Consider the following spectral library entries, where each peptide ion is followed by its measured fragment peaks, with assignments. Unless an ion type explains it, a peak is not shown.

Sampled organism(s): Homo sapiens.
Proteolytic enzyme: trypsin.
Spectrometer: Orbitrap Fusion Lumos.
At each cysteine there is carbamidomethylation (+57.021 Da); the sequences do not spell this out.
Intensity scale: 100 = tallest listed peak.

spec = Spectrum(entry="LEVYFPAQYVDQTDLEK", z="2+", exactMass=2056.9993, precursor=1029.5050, x=[215.137, 235.145, 243.133, 263.138, 297.155, 311.141, 342.202, 374.172, 389.235, 392.184, 477.271, 505.263, 695.335, 703.839, 733.368, 777.383, 848.398, 947.454, 1110.525, 1221.554, 1309.630, 1406.677, 1553.750, 1716.832], abundance=[15, 8, 70, 12, 11, 12, 38, 8, 7, 8, 8, 10, 8, 10, 7, 10, 30, 15, 14, 7, 11, 100, 19, 7], ion=["a2", "int(VY-CO)", "b2", "int(VY)", "int(PAQ)", "int(YF)", "b3", "int(EVY-H2O)", "y3", "int(EVY)", "a4", "b4", "y12-NH3^2", "y12^2", "y6", "y13^2", "y7", "y8", "y9", "y10-NH3", "y11", "y12", "y13", "y14"])
Conf.: firm, 99%

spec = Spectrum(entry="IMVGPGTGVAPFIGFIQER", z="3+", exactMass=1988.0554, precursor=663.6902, x=[175.118, 217.134, 242.150, 245.129, 432.220, 545.303, 553.807, 692.372, 695.354, 713.371, 749.393, 812.434, 862.477, 865.461, 883.470, 1009.549, 1106.598, 1127.589, 1177.638], abundance=[9, 32, 6, 24, 12, 13, 7, 20, 5, 10, 100, 10, 40, 10, 19, 17, 40, 10, 12], ion=["y1", "a2", "int(IQ)", "b2", "y3", "y4", "y9^2", "y5", "b8-H2O", "b8", "y6", "b9", "y7", "b10-H2O", "b10", "y8", "y9", "b12", "y10"])
Conf.: firm, 99%

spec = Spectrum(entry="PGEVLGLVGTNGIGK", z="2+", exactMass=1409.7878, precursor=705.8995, x=[129.102, 147.112, 155.081, 204.134, 228.134, 256.129, 284.124, 286.141, 342.201, 355.198, 374.239, 383.192, 468.280, 496.276, 553.297, 646.352, 666.378, 745.421, 915.517, 1028.602, 1127.676, 1313.740, 1314.732], abundance=[30, 17, 34, 21, 16, 13, 100, 14, 12, 36, 11, 65, 15, 19, 13, 43, 10, 35, 90, 52, 11, 12, 13], ion=["y1-H2O", "y1", "b2", "y2", "int(GIG)", "a3", "b3", "int(GEV)", "int(EVL)", "a4", "y4", "b4", "a5", "b5", "b6", "y7", "b7", "y8", "y10", "y11", "y12", "y14", "y14 13C"])
Conf.: firm, 99%

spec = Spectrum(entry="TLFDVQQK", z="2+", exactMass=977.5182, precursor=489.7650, x=[101.071, 120.081, 129.102, 130.086, 147.113, 187.144, 215.139, 257.161, 258.144, 275.171, 362.172, 385.218, 386.206, 403.230, 502.299, 617.326, 764.393], abundance=[10, 15, 19, 6, 12, 100, 18, 4, 5, 8, 4, 5, 7, 5, 13, 14, 55], ion=["immonium Q", "immonium F", "y1-H2O", "y1-NH3", "y1", "a2", "b2", "y2-H2O", "y2-NH3", "y2", "int(FDV)", "y3-H2O", "y3-NH3", "y3", "y4", "y5", "y6"])
Conf.: firm, 99%

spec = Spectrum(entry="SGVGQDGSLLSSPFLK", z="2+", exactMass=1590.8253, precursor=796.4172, x=[147.113, 244.129, 504.319, 591.350, 678.380, 904.542, 1048.613, 1163.630, 1348.696], abundance=[50, 33, 100, 27, 51, 28, 50, 94, 38], ion=["y1", "b3", "y4", "y5", "y6", "y8", "y10", "y11", "y13"])
Conf.: firm, 99%